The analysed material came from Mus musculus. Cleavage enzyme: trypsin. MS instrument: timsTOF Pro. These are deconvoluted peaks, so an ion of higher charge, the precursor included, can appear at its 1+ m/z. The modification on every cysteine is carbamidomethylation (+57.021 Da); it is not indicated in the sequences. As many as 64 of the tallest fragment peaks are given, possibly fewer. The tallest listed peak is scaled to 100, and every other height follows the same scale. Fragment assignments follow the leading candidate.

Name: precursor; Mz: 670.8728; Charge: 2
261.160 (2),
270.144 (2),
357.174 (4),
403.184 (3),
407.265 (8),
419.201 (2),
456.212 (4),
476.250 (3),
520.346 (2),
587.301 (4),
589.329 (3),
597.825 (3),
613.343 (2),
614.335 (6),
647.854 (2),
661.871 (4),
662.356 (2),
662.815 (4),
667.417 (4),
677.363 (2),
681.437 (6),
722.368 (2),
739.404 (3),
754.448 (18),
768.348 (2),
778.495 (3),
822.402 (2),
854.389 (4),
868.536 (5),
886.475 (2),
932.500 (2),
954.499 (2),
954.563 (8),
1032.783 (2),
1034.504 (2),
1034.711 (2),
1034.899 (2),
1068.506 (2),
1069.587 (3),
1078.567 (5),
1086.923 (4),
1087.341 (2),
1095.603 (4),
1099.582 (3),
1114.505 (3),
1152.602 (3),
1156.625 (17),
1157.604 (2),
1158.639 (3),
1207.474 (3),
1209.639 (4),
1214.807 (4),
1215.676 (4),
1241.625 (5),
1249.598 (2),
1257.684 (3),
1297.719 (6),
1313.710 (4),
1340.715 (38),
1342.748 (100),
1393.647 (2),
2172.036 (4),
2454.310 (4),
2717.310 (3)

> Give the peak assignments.
y3 at 407.265, y4 at 520.346, y5 at 667.417, y6 at 754.448, y8 at 954.563, y9 at 1069.587, y10 at 1156.625, y11^2+ at 614.335, b6 at 587.301, y11-H2O at 1209.639, b5-H2O at 456.212, precursor-H2O^2+ at 661.871, precursor-NH3^2+ at 662.356, SDSL internal at 403.184

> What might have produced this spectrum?
IASDSLSFLFIK [0.99]

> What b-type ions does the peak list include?
b6.

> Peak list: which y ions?
y3, y4, y5, y6, y8, y9, y10 and y11.

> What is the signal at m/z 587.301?
Identity of m/z 587.301: b6 - the first 6 residues (IASDSL), charge 1+.